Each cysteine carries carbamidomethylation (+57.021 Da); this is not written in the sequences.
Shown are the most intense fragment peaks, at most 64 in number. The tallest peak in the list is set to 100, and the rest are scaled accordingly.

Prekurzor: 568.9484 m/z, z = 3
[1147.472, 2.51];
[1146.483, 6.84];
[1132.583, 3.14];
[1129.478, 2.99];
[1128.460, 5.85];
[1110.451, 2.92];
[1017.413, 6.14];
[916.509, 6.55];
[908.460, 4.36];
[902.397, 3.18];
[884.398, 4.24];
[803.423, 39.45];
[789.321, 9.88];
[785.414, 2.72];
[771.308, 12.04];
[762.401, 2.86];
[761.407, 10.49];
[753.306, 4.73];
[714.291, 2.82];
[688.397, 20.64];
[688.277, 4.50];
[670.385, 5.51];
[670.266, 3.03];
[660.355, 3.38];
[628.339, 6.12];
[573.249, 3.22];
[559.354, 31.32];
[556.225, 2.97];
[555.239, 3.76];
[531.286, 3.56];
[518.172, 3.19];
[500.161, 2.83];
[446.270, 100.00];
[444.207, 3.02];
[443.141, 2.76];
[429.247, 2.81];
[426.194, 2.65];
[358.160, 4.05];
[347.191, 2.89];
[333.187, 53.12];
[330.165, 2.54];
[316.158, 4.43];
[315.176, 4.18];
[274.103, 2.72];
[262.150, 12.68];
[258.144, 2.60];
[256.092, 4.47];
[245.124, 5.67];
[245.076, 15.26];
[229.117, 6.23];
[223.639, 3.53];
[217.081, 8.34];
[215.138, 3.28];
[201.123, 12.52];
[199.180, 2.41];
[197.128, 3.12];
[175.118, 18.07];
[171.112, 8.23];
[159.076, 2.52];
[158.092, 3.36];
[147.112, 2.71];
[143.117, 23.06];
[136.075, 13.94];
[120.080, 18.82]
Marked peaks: 175.118: y1 | 262.150: y2 | 333.187: y3 | 446.270: y4 | 223.639: y4^2 | 559.354: y5 | 688.397: y6 | 803.423: y7 | 916.509: y8 | 1132.583: y10 | 171.112: b2 | 444.207: b5 | 573.249: b6 | 688.277: b7 | 789.321: b8 | 1146.483: b11 | 158.092: y1-NH3 | 245.124: y2-NH3 | 315.176: y3-H2O | 316.158: y3-NH3 | 429.247: y4-NH3 | 670.385: y6-H2O | 785.414: y7-H2O | 426.194: b5-H2O | 555.239: b6-H2O | 670.266: b7-H2O | 771.308: b8-H2O | 884.398: b9-H2O | 1128.460: b11-H2O | 143.117: a2 | 159.076: internal GT | 197.128: internal TL-H2O | 201.123: internal LD-CO | 215.138: internal TL | 217.081: internal TD | 229.117: internal LD | 245.076: internal DE | 256.092: internal GTD-H2O | 274.103: internal GTD | 330.165: internal DTL | 358.160: internal LDE
Best hit: GLGTDEDTLDEILASR
Confidence: 99%
Calculated monoisotopic mass: 1703.8214 Da
Mass error: +1.2 ppm
Explained intensity: 81%
Backbone bonds with an ion: 12 of 15
Residues the ladder does not order: G1-L2, G3-D5

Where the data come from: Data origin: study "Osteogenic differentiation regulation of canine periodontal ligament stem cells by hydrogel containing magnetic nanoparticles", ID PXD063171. Sample origin: Canis lupus lupus. Proteolysis: trypsin. MS used: Q Exactive.